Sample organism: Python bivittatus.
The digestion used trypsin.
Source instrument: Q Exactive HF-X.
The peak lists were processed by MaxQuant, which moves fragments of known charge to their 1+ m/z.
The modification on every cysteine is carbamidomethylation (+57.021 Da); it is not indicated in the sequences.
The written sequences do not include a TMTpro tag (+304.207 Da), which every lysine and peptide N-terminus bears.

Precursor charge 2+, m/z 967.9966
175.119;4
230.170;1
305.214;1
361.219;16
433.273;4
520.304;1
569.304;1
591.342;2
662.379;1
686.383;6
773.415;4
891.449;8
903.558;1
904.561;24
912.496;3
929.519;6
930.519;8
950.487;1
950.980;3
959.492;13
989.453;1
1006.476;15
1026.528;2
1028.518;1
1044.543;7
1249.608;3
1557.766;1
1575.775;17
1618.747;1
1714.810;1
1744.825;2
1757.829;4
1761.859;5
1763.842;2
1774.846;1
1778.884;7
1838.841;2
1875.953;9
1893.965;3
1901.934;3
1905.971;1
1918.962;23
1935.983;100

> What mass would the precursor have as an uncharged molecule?
The m/z less the proton mass (1.00728), all multiplied by 2, is 1933.979 Da.

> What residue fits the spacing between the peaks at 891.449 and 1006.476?
The gap is 115.027, which matches aspartate (D), residue mass 115.027.

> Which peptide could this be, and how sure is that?
QSAANDDSRPLDVSR [very high]

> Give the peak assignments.
361.219 y3; 1006.476 b7; 959.492 p-17^2; 891.449 b6; 1044.543 y9; 686.383 y6; 929.519 y8; 175.119 y1; 433.273 b1; 1249.608 b9; 912.496 y8-17; 591.342 b3; 1026.528 y9-18; 520.304 b2; 662.379 b4; 305.214 tag ion; 989.453 b7-17